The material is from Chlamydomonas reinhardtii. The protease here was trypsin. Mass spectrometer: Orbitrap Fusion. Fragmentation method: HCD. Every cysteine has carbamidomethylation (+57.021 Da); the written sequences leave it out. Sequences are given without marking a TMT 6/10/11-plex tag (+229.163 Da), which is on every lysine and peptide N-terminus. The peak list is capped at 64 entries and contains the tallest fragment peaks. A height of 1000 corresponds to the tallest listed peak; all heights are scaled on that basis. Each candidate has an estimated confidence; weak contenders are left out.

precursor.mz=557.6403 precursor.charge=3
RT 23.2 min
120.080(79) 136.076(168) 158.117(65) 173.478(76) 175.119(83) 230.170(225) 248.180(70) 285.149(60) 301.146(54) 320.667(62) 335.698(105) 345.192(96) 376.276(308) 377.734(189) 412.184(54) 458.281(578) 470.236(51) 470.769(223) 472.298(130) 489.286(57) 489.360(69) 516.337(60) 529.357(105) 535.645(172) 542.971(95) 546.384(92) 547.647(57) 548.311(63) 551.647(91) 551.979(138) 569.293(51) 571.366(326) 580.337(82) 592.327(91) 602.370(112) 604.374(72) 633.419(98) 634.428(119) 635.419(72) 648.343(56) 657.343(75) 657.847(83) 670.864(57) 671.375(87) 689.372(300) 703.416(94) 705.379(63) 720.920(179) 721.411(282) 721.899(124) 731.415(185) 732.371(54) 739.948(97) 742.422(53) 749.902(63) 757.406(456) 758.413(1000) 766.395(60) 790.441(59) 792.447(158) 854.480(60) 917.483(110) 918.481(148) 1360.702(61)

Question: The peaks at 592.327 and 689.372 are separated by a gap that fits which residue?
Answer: For a gap of 97.045, the match is proline (P), with residue mass 97.053.

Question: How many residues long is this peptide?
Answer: 13 residues.

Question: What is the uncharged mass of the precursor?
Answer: First m/z − 1.00728, then × 3: 1669.899 Da.

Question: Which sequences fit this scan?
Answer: ELVPEGQPGNVFR
Match probability: 0.98

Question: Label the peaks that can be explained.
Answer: 175.119 (y1), 592.327 (y5), 689.372 (y6), 345.192 (y6++), 472.298 (b2), 571.366 (b3), 854.480 (b6), 648.343 (y12-NH3++), 551.647 (precursor-H2O+++), 120.080 (imm. F), 230.170 (cleaved tag), 551.979 (precursor-H2O+++ isotope)

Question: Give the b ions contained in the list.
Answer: b2, b3 and b6.